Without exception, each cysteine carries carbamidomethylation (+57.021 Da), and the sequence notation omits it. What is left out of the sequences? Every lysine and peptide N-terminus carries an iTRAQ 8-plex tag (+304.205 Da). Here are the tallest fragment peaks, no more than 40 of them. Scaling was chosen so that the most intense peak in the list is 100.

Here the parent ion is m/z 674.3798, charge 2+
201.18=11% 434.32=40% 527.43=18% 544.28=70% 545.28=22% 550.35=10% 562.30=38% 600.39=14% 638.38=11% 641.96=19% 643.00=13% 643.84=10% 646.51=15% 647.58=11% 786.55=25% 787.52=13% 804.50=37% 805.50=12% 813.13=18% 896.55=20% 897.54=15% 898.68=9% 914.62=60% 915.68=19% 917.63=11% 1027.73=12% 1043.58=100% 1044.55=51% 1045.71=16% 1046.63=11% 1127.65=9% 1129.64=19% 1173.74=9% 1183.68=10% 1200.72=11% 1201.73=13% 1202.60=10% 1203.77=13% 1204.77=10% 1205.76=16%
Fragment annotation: {"544.28": "y4", "786.55": "y6 +LE", "914.62": "y7 +Q", "434.32": "b1 +E", "562.30": "b2 +Q", "804.50": "b4 +LE", "917.63": "b5 +L", "1173.74": "b7 +QQ", "527.43": "y4-NH3", "896.55": "y7-H2O", "1027.73": "b6-H2O", "805.50": "b4 isotope", "915.68": "y7 isotope"}
Match: EQLELQQR
Certainty: confident
Modified residues: only the fixed ones
Cleavages seen: 5 of 7
Observed mass: 1346.745 Da

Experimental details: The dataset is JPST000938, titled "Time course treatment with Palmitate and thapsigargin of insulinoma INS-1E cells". Taxonomy: Rattus rattus. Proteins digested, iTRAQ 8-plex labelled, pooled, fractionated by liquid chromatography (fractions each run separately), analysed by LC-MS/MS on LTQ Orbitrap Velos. The sample: material: INS-1E insulinoma cells; strain: INS-1E. For digestion, trypsin was used. Acquired on LTQ Orbitrap Velos with CID. The fragment scans are low resolution (about ±0.5 m/z).